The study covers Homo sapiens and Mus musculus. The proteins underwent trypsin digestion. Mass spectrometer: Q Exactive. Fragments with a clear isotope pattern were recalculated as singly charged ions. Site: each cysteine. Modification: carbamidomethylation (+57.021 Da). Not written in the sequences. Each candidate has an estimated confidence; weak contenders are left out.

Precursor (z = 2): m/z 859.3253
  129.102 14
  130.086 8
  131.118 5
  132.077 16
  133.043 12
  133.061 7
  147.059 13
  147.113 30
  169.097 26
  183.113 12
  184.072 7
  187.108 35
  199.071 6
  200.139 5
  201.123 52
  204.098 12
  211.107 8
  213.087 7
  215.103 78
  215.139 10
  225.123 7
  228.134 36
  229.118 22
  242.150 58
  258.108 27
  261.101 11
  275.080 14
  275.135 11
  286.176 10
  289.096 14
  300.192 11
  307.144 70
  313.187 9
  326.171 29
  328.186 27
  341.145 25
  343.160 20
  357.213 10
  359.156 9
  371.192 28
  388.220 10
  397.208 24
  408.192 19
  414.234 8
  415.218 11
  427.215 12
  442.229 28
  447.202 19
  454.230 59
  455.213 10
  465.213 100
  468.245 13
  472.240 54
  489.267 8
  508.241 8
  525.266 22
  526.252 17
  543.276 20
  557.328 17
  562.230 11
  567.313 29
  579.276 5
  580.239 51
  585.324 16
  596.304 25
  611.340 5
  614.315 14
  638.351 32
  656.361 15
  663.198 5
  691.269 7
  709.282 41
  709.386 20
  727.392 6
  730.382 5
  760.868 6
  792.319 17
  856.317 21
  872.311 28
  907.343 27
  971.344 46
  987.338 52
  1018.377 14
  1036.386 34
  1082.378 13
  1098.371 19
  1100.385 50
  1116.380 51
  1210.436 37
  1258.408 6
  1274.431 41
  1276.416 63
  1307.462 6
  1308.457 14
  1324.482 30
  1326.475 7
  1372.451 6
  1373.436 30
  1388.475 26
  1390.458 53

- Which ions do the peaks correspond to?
  y1+ 147.113
y2+ 307.144
y3+ 408.192
y4+ 465.213
y5+ 580.239
y6+ 709.282
y7+ 872.311
y8+ 987.338
y9+ 1116.380
y10+ 1276.416
y11+ 1390.458
b2+ 215.103
b3+ 328.186
b4+ 442.229
y1-H2O+ 129.102
y1-NH3+ 130.086
y4-H2O+ 447.202
y5-H2O+ 562.230
y6-H2O+ 691.269
y9-H2O+ 1098.371
y10-H2O+ 1258.408
y11-H2O+ 1372.451
y11-NH3+ 1373.436
a2+ 187.108
a3+ 300.192
a4+ 414.234
int(DIN) 343.160
immonium C(cam) 133.043

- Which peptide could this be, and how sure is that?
  VDINCEDM(+31.99)EDGTCK
Certainty: 90%
Alternatives: none found

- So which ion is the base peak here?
  The ion y4+ accounts for m/z 465.213: the last 4 residues (GTCK), charge 1+.

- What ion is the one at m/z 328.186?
  The signal at m/z 328.186 corresponds to b3+, namely the first 3 residues (VDI), charge 1+.

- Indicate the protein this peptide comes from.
  Filamin-C (FLNC, Q14315, Homo sapiens), residues 2084 to 2097 (shared; other genes: 1).